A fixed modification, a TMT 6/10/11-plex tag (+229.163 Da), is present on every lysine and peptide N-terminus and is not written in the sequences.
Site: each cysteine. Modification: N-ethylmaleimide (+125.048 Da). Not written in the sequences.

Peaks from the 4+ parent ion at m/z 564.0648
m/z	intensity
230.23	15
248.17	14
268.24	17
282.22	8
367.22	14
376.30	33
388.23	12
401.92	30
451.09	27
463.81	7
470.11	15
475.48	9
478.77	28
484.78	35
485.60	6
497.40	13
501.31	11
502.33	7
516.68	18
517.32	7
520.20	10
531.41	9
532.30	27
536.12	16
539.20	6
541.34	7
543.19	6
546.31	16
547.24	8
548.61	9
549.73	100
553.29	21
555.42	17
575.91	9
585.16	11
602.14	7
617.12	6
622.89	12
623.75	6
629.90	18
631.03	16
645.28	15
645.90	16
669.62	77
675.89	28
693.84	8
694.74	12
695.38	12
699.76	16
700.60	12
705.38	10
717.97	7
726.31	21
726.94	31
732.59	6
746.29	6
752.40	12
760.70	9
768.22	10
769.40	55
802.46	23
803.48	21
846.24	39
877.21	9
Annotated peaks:
ion	m/z
b3(2+)	282.22
b1	367.22
y3	388.23
y7(2+)	401.92
b8(3+)	484.78
y4	501.31
b7(2+)	675.89
y6	705.38
b8(2+)	726.31
y7 or y11(2+)	802.46
y12(2+)	846.24
b11(2+)	877.21
Top hit: HPVSCKDTPGFIVNR
Certainty: confident
Lower-ranked matches: nothing close
Elemental formula: C95[13C]8H163N25[15N]2O27S; Calculated monoisotopic mass: 2252.2142 Da; Error: +7.1 ppm; Share of listed intensity explained: 21%; Precursor neutral mass: 2252.230 Da; Residues whose order the peaks leave open: P2-V3, S4-D7, G10-F11, V13-R15

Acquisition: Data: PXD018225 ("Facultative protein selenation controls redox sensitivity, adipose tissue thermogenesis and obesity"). The sample derives from Mus musculus. The digest was prepared with trypsin. Spectra from LTQ Orbitrap Velos, fragmentation method CID. Fragment m/z values are accurate only to about 0.5.